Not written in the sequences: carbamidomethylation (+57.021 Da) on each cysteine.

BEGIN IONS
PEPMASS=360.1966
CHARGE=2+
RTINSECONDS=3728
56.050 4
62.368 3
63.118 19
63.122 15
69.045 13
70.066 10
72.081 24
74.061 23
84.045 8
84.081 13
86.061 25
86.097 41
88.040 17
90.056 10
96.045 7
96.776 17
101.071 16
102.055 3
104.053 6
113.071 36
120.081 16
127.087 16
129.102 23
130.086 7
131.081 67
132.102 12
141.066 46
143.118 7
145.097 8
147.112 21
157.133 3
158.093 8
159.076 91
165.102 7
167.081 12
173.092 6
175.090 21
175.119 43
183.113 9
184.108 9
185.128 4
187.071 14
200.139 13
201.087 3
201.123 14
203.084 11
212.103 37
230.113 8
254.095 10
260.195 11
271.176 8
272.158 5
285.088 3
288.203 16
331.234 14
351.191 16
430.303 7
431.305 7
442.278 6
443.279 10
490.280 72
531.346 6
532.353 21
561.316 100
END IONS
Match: GTAMALR
Posterior probability: 80%
Ion assignments: imm T 74.061, imm L/I 86.097, imm M 104.053, a2 131.081, b2-H2O 141.066, internal TA-CO 145.097, internal AL-CO 157.133, y1-NH3 158.093, b2 159.076, internal TA 173.092, internal AM-CO 175.090, y1 175.119, internal AL 185.128, internal AM 203.084, b3-H2O 212.103, b3 230.113, y2-NH3 271.176, y2 288.203, precursor-H2O^2+ 351.191, y4 490.280, y5 561.316

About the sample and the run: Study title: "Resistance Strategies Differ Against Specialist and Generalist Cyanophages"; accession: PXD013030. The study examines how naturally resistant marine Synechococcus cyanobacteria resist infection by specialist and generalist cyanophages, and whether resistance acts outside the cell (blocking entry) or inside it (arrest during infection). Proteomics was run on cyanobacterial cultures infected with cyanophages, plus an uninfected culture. Recorded for this sample: organism: Synechococcus; treatment: cyanophage infection. Protein digestion was performed with trypsin. Instrument: Q Exactive, HCD.